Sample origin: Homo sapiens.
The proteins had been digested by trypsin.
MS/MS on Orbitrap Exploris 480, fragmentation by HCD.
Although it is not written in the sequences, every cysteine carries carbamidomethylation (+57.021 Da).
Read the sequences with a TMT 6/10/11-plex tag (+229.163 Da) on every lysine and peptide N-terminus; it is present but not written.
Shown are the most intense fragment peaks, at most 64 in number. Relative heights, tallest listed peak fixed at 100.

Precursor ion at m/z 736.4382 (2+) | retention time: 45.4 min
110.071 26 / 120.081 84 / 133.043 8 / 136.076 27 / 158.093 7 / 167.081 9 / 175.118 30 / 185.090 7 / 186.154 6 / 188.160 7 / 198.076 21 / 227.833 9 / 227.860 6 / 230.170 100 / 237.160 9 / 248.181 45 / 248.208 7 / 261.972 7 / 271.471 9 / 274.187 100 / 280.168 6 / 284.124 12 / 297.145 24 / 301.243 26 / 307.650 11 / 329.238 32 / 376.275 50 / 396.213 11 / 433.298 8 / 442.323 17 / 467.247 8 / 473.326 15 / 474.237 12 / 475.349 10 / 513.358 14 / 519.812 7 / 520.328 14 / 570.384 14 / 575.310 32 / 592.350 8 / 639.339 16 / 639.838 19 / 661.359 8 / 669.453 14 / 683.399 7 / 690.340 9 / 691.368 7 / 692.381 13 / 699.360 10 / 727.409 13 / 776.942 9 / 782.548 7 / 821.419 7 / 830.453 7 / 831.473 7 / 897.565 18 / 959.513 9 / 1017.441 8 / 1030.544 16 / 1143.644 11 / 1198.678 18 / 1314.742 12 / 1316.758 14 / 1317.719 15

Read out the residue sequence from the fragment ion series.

Since the precursor at m/z 736.4382 has charge 2+, its neutral mass is 1470.862 Da.

y series read C-terminus first; origin at water plus a proton (19.018):
y1 175.118: +156.100 = R
y2 274.187: +99.069 = V
y(n) 575.310: +301.123 = a gap that fits D + W (order open)
y(n) 690.340: +115.030 = D
y(n) 959.513: +269.173 = a gap that fits L/I + R (order open)
y(n) 1030.544: +71.031 = A
y(n) 1143.644: +113.100 = L/I
Beyond the last y ion, up to the whole peptide (MH+): 328.23 = V with the terminal +229.16

The b ions, taken from the N-terminus, build up from a proton (1.007):
b1 329.238: +328.231 = V with the terminal +229.16
b2 442.323: +113.085 = L/I
b3 513.358: +71.035 = A
b4 570.384: +57.026 = G
b5 669.453: +99.069 = V
b6 782.548: +113.095 = L/I
b7 897.565: +115.017 = D
b(n) 1198.678: +301.113 = a gap that fits D + W (order open)
Gap from the last b ion to MH+ - H2O: 255.18 = a gap that fits R + V (order open)

Together the steps give VLAGVLD{301.113}VR, with each open stretch written as its mass. Each L may be isoleucine.

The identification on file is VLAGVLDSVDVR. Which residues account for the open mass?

301.113 Da is SVD, whose residues add up to 301.127.
Calculated mass 1470.861 Da; observed 1470.862 Da.

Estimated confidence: 0.99
Fragment annotation: 158.093 [y1-NH3] | 175.118 [y1] | 230.170 [cleaved tag] | 274.187 [y2] | 301.243 [a1] | 329.238 [b1] | 442.323 [b2] | 513.358 [b3] | 570.384 [b4] | 575.310 [y5] | 669.453 [b5] | 690.340 [y6] | 782.548 [b6] | 897.565 [b7] | 959.513 [y9] | 1030.544 [y10] | 1143.644 [y11] | 1198.678 [b10]